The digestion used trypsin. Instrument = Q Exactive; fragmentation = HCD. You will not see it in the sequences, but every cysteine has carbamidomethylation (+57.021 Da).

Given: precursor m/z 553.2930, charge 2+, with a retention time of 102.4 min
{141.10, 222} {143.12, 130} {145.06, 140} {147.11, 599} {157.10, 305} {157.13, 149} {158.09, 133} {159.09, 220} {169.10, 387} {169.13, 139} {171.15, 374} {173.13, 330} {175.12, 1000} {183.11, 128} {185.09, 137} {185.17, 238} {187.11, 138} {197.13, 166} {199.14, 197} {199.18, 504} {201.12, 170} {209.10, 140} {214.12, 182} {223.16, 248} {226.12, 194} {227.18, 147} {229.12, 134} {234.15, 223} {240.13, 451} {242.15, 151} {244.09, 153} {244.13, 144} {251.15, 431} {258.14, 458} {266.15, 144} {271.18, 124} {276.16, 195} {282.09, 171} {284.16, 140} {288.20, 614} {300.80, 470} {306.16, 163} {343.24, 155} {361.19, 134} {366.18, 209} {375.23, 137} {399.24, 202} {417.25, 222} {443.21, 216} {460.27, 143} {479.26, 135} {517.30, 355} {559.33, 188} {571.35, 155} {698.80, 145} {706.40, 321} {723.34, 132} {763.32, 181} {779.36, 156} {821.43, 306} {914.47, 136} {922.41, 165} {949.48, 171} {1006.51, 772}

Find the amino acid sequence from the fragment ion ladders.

Precursor m/z 553.2930, charge 2+, neutral mass 1104.571 Da.

y series, C-terminal residue first, counted from water plus a proton (19.018):
y1 175.12: +156.10 = R
y2 361.19: +186.07 = W
y3 460.27: +99.08 = V
y4 559.33: +99.06 = V
y5 706.40: +147.07 = F
y6 821.43: +115.03 = D
y? 949.48: +128.05 = a gap (could be Q, or A + G, in either order)
y? 1006.51: +57.03 = G
End of the y ladder to MH+: 99.07 = V

The b-ion series, read from the N-terminus, with a start of 1.007 (one proton):
b? 157.10: +156.09 = a gap (could be R, or G + V, in either order)
b? 214.12: +57.02 = G

Across the two ladders, b 214.12 to the complement of y 821.43: 71.04 = A

The peptide comes out as VGGADFVVWR, calculated mass 1104.572 Da.

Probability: 99%
Fragment annotation: 157.10 b2 | 158.09 y1-NH3 | 159.09 immonium W | 175.12 y1 | 214.12 b3 | 244.09 internal GAD | 361.19 y2 | 460.27 y3 | 559.33 y4 | 706.40 y5 | 821.43 y6 | 949.48 y8 | 1006.51 y9